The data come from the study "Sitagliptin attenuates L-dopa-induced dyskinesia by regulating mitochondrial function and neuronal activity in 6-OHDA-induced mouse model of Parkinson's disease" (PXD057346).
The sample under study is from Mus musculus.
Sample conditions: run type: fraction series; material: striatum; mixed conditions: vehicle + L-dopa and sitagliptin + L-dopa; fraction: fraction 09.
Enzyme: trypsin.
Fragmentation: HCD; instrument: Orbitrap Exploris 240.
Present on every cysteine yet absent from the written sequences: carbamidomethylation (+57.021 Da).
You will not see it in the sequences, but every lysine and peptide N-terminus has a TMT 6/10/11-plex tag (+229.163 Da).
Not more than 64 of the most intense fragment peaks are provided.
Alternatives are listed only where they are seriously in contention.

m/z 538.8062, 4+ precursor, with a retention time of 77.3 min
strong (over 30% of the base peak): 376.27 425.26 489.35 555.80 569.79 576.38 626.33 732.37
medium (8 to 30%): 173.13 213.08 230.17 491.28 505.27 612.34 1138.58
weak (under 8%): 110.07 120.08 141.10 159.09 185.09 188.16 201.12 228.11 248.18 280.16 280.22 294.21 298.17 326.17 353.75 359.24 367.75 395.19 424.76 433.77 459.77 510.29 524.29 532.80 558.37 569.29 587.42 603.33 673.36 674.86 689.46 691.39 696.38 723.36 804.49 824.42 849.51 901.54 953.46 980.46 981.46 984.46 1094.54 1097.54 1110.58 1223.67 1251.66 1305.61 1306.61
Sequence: KFDCELPDISLK
Conf.: firm
Other possibilities: none found
Modifications: only the fixed ones; Elemental formula: C89[13C]12H165N18[15N]3O27S; Theoretical neutral mass: 2151.2218 Da; Precursor mass error: -12.1 ppm; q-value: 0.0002; Protein match: RB1-inducible coiled-coil protein 1 (Rb1cc1, Q9ESK9); Order taken from the database: none
Peaks accounted for: {"b5²⁺": 569.79, "y1": 376.27, "y3": 576.38, "b8²⁺": 732.37, "b3²⁺": 425.26, "b6²⁺": 626.33, "y2": 489.35, "internal-PD": 213.08, "b4²⁺": 505.27, "internal-IS-CO": 173.13, "cleaved tag": 230.17, "b5": 1138.58, "y4": 689.46, "internal-PD-CO": 185.09, "internal-IS": 201.12, "y5": 804.49, "y6": 901.54, "b3": 849.51, "a5": 1110.58, "b6": 1251.66, "y3-H2O": 558.37, "b1": 587.42, "internal-LPD": 326.17, "b2²⁺": 367.75, "b8-H2O²⁺": 723.36, "a6": 1223.67, "b7²⁺": 674.86, "b1²⁺": 294.21, "y1-NH3": 359.24, "Imm-F": 120.08}